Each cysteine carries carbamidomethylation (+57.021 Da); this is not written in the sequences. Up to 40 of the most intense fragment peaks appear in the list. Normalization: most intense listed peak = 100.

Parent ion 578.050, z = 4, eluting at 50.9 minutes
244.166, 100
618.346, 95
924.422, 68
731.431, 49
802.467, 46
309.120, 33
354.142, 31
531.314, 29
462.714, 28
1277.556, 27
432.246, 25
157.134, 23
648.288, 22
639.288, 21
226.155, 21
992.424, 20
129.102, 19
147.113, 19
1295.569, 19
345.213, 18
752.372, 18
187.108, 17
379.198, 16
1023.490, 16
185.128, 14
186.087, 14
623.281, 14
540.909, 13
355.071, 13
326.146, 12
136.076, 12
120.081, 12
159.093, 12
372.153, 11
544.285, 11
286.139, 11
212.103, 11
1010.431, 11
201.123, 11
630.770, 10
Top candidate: EGANPGFHEAIGDVLALSVSTPK (high, 99%)
Formula: C102H161N27O34 | Monoisotopic mass: 2308.1699 Da | Explained intensity: 71% | Backbone bonds with an ion: 11 of 22 | Source protein: Angiotensin-converting enzyme (ACE, P12821) | Protein's organism: Homo sapiens
Fragment ions: 120.081 (Imm-F), 129.102 (y1-H2O), 147.113 (y1), 157.134 (int AI-CO), 185.128 (int AI), 186.087 (int AN), 187.108 (int SV), 201.123 (int LS), 212.103 (int NP), 226.155 (y2-H2O), 244.166 (y2), 286.139 (int IGD), 345.213 (y3), 354.142 (b4-H2O), 372.153 (b4), 432.246 (y4), 531.314 (y5), 618.346 (y6), 639.288 (int PGFHEA), 648.288 (b13++), 731.431 (y7), 802.467 (y8), 992.424 (b10-H2O), 1010.431 (b10), 1277.556 (b13-H2O), 1295.569 (b13)

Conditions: The sample derives from Homo sapiens. Sample details: material: ejaculated spermatozoa. Digest: trypsin. Method used for fragmentation: HCD.